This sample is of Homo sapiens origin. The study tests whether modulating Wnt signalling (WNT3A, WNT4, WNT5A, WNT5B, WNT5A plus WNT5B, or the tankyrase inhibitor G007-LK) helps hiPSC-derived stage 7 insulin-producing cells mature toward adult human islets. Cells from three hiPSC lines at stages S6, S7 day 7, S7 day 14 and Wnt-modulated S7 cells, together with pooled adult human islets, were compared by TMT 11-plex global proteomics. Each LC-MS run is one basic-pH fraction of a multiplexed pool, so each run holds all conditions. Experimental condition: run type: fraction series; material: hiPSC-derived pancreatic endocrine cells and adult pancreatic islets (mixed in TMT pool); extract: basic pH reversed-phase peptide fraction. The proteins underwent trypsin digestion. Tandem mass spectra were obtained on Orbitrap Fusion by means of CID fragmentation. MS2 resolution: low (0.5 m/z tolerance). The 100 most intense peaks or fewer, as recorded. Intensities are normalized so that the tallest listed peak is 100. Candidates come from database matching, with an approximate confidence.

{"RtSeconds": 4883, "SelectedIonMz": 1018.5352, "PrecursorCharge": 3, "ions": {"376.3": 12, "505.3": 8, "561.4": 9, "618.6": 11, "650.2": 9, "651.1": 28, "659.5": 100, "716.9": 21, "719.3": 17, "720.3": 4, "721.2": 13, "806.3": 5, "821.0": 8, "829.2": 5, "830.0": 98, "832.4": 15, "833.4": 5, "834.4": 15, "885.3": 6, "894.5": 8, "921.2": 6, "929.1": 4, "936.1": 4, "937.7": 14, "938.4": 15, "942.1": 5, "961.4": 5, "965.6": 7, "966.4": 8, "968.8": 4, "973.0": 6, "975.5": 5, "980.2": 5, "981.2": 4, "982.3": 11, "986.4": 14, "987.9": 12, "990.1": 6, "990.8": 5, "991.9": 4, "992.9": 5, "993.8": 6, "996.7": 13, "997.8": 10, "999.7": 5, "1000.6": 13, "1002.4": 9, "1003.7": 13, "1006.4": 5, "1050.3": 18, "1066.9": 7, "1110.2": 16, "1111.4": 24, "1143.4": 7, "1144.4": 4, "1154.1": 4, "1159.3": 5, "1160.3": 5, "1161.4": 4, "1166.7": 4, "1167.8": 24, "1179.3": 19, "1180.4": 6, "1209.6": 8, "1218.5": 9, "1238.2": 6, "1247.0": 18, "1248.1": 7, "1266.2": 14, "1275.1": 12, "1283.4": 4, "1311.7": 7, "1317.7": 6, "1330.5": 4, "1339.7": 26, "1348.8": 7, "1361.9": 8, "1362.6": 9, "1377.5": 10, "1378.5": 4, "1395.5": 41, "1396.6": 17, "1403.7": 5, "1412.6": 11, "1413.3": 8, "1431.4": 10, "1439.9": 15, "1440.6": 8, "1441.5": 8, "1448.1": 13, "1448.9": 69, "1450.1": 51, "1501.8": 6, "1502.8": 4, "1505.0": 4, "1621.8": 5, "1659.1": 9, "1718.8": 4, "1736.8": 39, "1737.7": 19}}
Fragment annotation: 659.5 = y7++; 830.0 = y10++; 1395.5 = b10; 1736.8 = b13; 1339.7 = b19++; 1111.4 = b15++; 1167.8 = b16++; 716.9 = y8++; 1179.3 = b8; 1737.7 = b13 isotope; 1050.3 = b7; 1247.0 = y17++; 1396.6 = b10 isotope; 719.3 = y4; 832.4 = y5; 938.4 = y12++; 834.4 = b5; 1266.2 = b18-H2O++ or b9; 721.2 = b4; 1275.1 = b18++; 376.3 = y1; 1377.5 = b10-H2O; 1362.6 = y19++; 1002.4 = y13++; 561.4 = b3; 1218.5 = b17++; 505.3 = y2; 894.5 = y11++; 1066.9 = y14++; 1311.7 = y18++; 1180.4 = b8 isotope; 1317.7 = y7; 921.2 = b6; 1621.8 = b12; 833.4 = y5 isotope; 1378.5 = b10-H2O isotope; 720.3 = y4 isotope
Peptide matches:
1. [TMT6plex]-TTEC[Carbamidomethyl]ISEESEPEDQK[TMT6plex]LTLEK[TMT6plex] 99%
Calculated mass: 3052.5731 Da
Mass error: +3.5 ppm
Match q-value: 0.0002
From protein: GrpE protein homolog 2, mitochondrial (GRPEL2, Q8TAA5)
Protein positions: 123-142
Measured neutral mass: 3052.584 Da
Residues whose order the peaks leave open: P11-E12, Q14-K15